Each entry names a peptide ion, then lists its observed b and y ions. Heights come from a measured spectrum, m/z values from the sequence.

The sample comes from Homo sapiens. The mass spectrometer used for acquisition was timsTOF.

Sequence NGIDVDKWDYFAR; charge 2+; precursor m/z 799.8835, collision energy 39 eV
393.224 | 98 <y_3>; 400.183 | 25 <b_4>; 499.251 | 36 <b_5>; 556.288 | 40 <y_4>; 614.278 | 24 <b_6>;
671.315 | 41 <y_5>; 742.373 | 22 <b_7>; 857.394 | 28 <y_6>; 985.489 | 27 <y_7>; 1043.479 | 32 <b_9>;
1100.516 | 48 <y_8>; 1199.584 | 23 <y_9>; 1314.611 | 100 <y_10>

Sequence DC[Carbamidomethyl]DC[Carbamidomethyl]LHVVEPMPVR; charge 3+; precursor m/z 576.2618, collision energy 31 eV
274.187 | 100 <y_2>; 300.170 | 72 <y_5^2>; 371.240 | 88 <y_3>; 401.136 | 85 <b_6^2>; 450.671 | 88 <b_7^2>;
500.205 | 92 <b_8^2>; 532.289 | 73 <y_9^2>; 551.122 | 24 <b_4>; 564.726 | 62 <b_9^2>; 599.333 | 95 <y_5>;
664.207 | 24 <b_5>; 668.847 | 60 <y_11^2>; 726.360 | 75 <y_12^2>; 728.376 | 27 <y_6>; 776.833 | 75 <b_13^2>;
801.265 | 32 <b_6>; 827.444 | 48 <y_7>; 900.334 | 32 <b_7>; 926.513 | 43 <y_8>; 999.402 | 49 <b_8>;
1063.572 | 57 <y_9>; 1128.445 | 36 <b_9>

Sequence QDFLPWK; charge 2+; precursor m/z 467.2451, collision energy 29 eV
244.093 | 14 <b_2>; 333.192 | 40 <y_2>; 391.161 | 14 <b_3>; 430.245 | 100 <y_3>; 504.245 | 7 <b_4>;
543.329 | 25 <y_4>; 601.298 | 13 <b_5>; 690.397 | 16 <y_5>; 787.377 | 7 <b_6>; 805.424 | 9 <y_6>

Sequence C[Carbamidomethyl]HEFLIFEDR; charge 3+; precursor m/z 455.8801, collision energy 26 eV
290.146 | 26 <y_2>; 419.188 | 17 <y_3>; 427.139 | 33 <b_3>; 566.257 | 100 <y_4>; 574.208 | 68 <b_4>;
679.341 | 13 <y_5>; 687.292 | 31 <b_5>; 792.425 | 16 <y_6>; 800.376 | 23 <b_6>; 947.444 | 13 <b_7>

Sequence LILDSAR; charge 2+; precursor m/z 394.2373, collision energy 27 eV
246.156 | 4 <y_2>; 333.188 | 24 <y_3>; 448.215 | 10 <y_4>; 561.299 | 100 <y_5>; 674.383 | 11 <y_6>

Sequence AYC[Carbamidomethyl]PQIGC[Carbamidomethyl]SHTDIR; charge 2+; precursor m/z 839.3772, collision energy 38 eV
288.203 | 53 <y_2>; 395.138 | 45 <b_3>; 620.250 | 27 <b_5>; 728.369 | 100 <y_6>; 945.421 | 58 <y_8>;
1058.505 | 36 <y_9>; 1283.616 | 29 <y_11>

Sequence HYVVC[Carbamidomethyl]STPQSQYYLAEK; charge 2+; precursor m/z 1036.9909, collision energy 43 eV
301.130 | 100 <b_2>; 400.198 | 38 <b_3>; 460.277 | 34 <y_4>; 499.266 | 68 <b_4>; 623.340 | 48 <y_5>;
659.297 | 52 <b_5>; 847.377 | 43 <b_7>; 1226.605 | 31 <y_10>; 1327.653 | 85 <y_11>

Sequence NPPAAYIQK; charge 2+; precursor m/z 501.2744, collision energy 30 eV
212.103 | 14 <b_2>; 275.171 | 29 <y_2>; 309.156 | 31 <b_3>; 380.193 | 21 <b_4>; 388.255 | 21 <y_3>;
551.319 | 79 <y_4>; 614.293 | 22 <b_6>; 622.356 | 44 <y_5>; 693.393 | 42 <y_6>; 727.377 | 10 <b_7>;
790.446 | 100 <y_7>; 855.436 | 15 <b_8>; 887.499 | 21 <y_8>

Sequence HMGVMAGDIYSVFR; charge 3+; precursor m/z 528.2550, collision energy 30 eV
269.107 | 8 <b_2>; 314.141 | 24 <b_6^2>; 322.187 | 15 <y_2>; 326.128 | 16 <b_3>; 342.651 | 24 <b_7^2>;
400.165 | 20 <b_8^2>; 421.256 | 10 <y_3>; 425.197 | 32 <b_4>; 450.235 | 16 <y_7^2>; 508.288 | 72 <y_4>;
556.237 | 30 <b_5>; 627.274 | 18 <b_6>; 671.351 | 100 <y_5>; 684.296 | 12 <b_7>; 723.349 | 26 <y_13^2>;
784.435 | 15 <y_6>; 799.323 | 85 <b_8>; 899.462 | 14 <y_7>; 912.407 | 23 <b_9>; 956.484 | 17 <y_8>;
1027.521 | 9 <y_9>; 1075.470 | 8 <b_10>; 1158.561 | 7 <y_10>; 1162.502 | 11 <b_11>

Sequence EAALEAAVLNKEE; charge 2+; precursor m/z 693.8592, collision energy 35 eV
272.124 | 46 <b_3>; 385.208 | 40 <b_4>; 405.198 | 30 <y_3>; 514.251 | 21 <b_5>; 519.241 | 25 <y_4>;
585.288 | 32 <b_6>; 632.325 | 100 <y_5>; 656.325 | 37 <b_7>; 731.393 | 76 <y_6>; 755.393 | 10 <b_8>;
802.430 | 57 <y_7>; 868.477 | 24 <b_9>; 873.468 | 48 <y_8>; 982.520 | 19 <b_10>; 1002.510 | 96 <y_9>;
1115.594 | 12 <y_10>; 1186.631 | 18 <y_11>; 1239.658 | 20 <b_12>; 1257.668 | 16 <y_12>

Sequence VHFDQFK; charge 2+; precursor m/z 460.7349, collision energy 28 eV
237.135 | 15 <b_2>; 294.181 | 25 <y_2>; 384.203 | 23 <b_3>; 422.240 | 20 <y_3>; 499.230 | 20 <b_4>;
537.267 | 17 <y_4>; 627.289 | 18 <b_5>; 684.335 | 100 <y_5>; 774.357 | 15 <b_6>; 821.394 | 34 <y_6>

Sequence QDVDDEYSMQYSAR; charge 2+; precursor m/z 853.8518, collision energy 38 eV
244.093 | 79 <b_2>; 246.156 | 100 <y_2>; 333.188 | 57 <y_3>; 343.161 | 52 <b_3>; 458.188 | 65 <b_4>;
496.251 | 90 <y_4>; 573.215 | 50 <b_5>; 624.310 | 59 <y_5>; 702.258 | 65 <b_6>; 755.350 | 82 <y_6>;
842.383 | 21 <y_7>; 865.321 | 31 <b_7>; 952.353 | 47 <b_8>; 1005.446 | 41 <y_8>; 1083.394 | 48 <b_9>;
1134.488 | 51 <y_9>; 1211.452 | 38 <b_10>; 1249.515 | 21 <y_10>; 1364.542 | 47 <y_11>; 1374.515 | 48 <b_11>;
1463.611 | 54 <y_12>